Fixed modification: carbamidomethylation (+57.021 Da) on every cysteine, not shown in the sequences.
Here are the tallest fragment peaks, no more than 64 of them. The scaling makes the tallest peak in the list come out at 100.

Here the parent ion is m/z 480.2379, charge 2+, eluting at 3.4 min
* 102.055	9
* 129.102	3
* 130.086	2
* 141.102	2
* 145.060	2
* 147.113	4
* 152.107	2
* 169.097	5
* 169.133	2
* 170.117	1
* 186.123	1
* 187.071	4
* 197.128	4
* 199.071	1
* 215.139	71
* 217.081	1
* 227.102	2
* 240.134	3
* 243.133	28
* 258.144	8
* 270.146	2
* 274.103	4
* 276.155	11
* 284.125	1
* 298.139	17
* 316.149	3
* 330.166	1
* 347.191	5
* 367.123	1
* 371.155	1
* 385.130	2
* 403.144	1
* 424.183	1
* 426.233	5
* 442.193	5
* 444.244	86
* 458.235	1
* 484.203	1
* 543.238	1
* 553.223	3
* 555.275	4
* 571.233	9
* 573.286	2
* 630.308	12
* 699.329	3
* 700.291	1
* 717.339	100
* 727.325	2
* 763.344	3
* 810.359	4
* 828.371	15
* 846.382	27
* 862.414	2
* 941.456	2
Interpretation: LESGEPAEK [99%]
Modified residues: none
Theoretical neutral mass: 958.4607 Da
Error: +0.5 ppm
Intensity explained: 88%
Bond coverage: 8 of 8
Measured neutral mass: 958.461 Da
Order not fixed by the main ion series: none
Identified fragments:
* 102.055	9 imm. E
* 129.102	3 y1-H2O
* 130.086	2 y1-NH3
* 141.102	2 int PA-CO
* 145.060	2 int SG
* 147.113	4 y1
* 152.107	2 none
* 169.097	5 int PA
* 169.133	2 none
* 170.117	1 none
* 186.123	1 none
* 187.071	4 int GE
* 197.128	4 none
* 199.071	1 int ES-H2O
* 215.139	71 a2
* 217.081	1 int ES
* 227.102	2 int EP
* 240.134	3 none
* 243.133	28 b2
* 258.144	8 y2-H2O
* 270.146	2 none
* 274.103	4 int ESG
* 276.155	11 y2
* 284.125	1 int GEP
* 298.139	17 int EPA
* 316.149	3 none
* 330.166	1 b3
* 347.191	5 y3
* 367.123	1 none
* 371.155	1 int SGEP
* 385.130	2 none
* 403.144	1 int ESGE
* 424.183	1 none
* 426.233	5 y4-H2O
* 442.193	5 none
* 444.244	86 y4
* 458.235	1 none
* 484.203	1 none
* 543.238	1 none
* 553.223	3 none
* 555.275	4 y5-H2O
* 571.233	9 none
* 573.286	2 y5
* 630.308	12 y6
* 699.329	3 y7-H2O
* 700.291	1 none
* 717.339	100 y7
* 727.325	2 none
* 763.344	3 none
* 810.359	4 none
* 828.371	15 y8-H2O
* 846.382	27 y8
* 862.414	2 none
* 941.456	2 none

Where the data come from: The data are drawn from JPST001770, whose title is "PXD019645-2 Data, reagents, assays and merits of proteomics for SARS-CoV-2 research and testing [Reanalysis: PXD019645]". Proteins were subjected to digestion with trypsin. The peptides were measured on Orbitrap Fusion Lumos.